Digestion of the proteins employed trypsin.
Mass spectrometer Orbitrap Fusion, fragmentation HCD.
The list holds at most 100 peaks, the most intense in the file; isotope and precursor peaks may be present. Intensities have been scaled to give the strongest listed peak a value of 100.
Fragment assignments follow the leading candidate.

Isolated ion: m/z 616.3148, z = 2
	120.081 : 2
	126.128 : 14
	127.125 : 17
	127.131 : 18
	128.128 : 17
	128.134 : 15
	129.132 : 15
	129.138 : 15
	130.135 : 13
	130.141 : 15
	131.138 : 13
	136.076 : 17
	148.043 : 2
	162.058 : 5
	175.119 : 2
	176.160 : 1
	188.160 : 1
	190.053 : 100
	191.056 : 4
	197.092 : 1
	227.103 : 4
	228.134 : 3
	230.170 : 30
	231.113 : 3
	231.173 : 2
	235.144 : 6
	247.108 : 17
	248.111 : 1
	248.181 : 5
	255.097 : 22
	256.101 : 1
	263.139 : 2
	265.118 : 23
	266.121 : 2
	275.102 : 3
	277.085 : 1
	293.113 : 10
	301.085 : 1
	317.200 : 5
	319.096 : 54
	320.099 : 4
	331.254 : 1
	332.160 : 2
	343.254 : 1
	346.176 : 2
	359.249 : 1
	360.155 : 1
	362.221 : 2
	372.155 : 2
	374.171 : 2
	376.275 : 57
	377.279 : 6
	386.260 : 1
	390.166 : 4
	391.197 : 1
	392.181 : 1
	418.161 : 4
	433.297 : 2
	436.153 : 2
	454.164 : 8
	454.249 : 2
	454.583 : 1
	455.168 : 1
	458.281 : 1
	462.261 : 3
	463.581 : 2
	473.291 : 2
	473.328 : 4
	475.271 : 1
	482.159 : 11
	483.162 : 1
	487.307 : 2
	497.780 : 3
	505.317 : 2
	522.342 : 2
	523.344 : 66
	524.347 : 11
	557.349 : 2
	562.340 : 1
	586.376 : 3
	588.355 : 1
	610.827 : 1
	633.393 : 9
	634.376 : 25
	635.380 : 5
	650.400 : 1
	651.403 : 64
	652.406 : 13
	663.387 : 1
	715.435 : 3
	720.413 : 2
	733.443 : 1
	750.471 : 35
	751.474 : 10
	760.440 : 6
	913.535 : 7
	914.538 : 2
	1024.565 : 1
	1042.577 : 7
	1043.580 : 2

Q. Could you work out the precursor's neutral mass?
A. Evaluating 2 × (m/z − 1.00728) gives 1230.615 Da.

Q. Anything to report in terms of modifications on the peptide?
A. Yes, acetylation on the N-terminus, oxidation on M1 and a TMT 6/10/11-plex tag on K7.

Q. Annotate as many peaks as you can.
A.
m/z 376.275: y1 +K(+229.16)
m/z 523.344: y2 +F
m/z 651.403: y3 +Q
m/z 750.471: y4 +V
m/z 913.535: y5 +Y
m/z 1042.577: y6 +E
m/z 190.053: b1 +(+42.01)-M(+15.99)
m/z 319.096: b2 +E
m/z 482.159: b3 +Y
m/z 359.249: y1-NH3
m/z 633.393: y3-H2O
m/z 634.376: y3-NH3
m/z 733.443: y4-NH3
m/z 1024.565: y6-H2O
m/z 255.097: b2-CH4SO
m/z 301.085: b2-H2O
m/z 418.161: b3-CH4SO
m/z 162.058: a1
m/z 454.164: a3
m/z 228.134: int(VQ)
m/z 235.144: int(YV-CO)
m/z 263.139: int(YV)
m/z 265.118: int(EY-CO)
m/z 275.102: int(EY-H2O)
m/z 293.113: int(EY)
m/z 374.171: int(EYV-H2O)
m/z 391.197: int(YVQ)
m/z 392.181: int(EYV)
m/z 120.081: F immonium
m/z 136.076: Y immonium
m/z 230.170: tag ion
m/z 126.128: reporter
m/z 127.125: reporter
m/z 127.131: reporter
m/z 128.128: reporter
m/z 128.134: reporter
m/z 129.132: reporter
m/z 129.138: reporter
m/z 130.135: reporter
m/z 130.141: reporter
m/z 131.138: reporter
m/z 191.056: b1 isotope
m/z 231.173: tag ion isotope
m/z 256.101: b2-CH4SO isotope
m/z 266.121: int(EY-CO) isotope
m/z 320.099: b2 isotope
m/z 377.279: y1 isotope
m/z 455.168: a3 isotope
m/z 483.162: b3 isotope
m/z 524.347: y2 isotope
m/z 635.380: y3-NH3 isotope
m/z 652.406: y3 isotope
m/z 751.474: y4 isotope
m/z 914.538: y5 isotope
m/z 1043.580: y6 isotope

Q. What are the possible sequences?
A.
  (+42.01)-M(+15.99)EYVQFK(+229.16), 99%

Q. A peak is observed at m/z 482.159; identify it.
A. m/z 482.159, ion b3, the first 3 residues (MEY), charge 1+.

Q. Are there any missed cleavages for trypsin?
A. No.